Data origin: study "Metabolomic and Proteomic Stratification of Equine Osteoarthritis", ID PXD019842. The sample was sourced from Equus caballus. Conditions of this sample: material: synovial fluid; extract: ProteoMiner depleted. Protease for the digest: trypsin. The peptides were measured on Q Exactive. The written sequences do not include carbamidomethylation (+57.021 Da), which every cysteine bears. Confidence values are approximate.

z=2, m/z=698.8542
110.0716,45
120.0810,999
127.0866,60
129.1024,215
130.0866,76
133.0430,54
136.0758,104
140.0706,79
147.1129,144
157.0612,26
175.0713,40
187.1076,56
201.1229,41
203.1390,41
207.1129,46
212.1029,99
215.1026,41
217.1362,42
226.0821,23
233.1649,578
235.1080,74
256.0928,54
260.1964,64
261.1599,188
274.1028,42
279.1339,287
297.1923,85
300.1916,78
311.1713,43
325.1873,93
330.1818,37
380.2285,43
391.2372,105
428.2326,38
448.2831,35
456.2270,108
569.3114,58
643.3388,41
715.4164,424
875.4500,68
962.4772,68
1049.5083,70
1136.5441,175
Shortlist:
  LFSSSCPGGIMLK, probability 0.99
Modifications: only the fixed ones | Calculated mass: 1395.6890 Da | Share of listed intensity explained: 75% | From protein: Apolipoprotein M (APOM, F6UEG9) | Organism: Equus caballus | Order taken from the database: L1-F2, P7-I10
Labelled peaks: 120.0810 Imm-F; 129.1024 y1-H2O; 130.0866 y1-NH3; 133.0430 Imm-C(cam); 147.1129 y1; 157.0612 SS-H2O internal; 175.0713 SS internal; 207.1129 FS-CO internal; 212.1029 PGG internal; 233.1649 a2; 235.1080 FS internal; 260.1964 y2; 261.1599 b2; 325.1873 PGGI internal; 330.1818 b3-H2O; 391.2372 y3; 456.2270 PGGIM internal; 569.3114 PGGIML internal; 715.4164 y7; 875.4500 y8; 962.4772 y9; 1049.5083 y10; 1136.5441 y11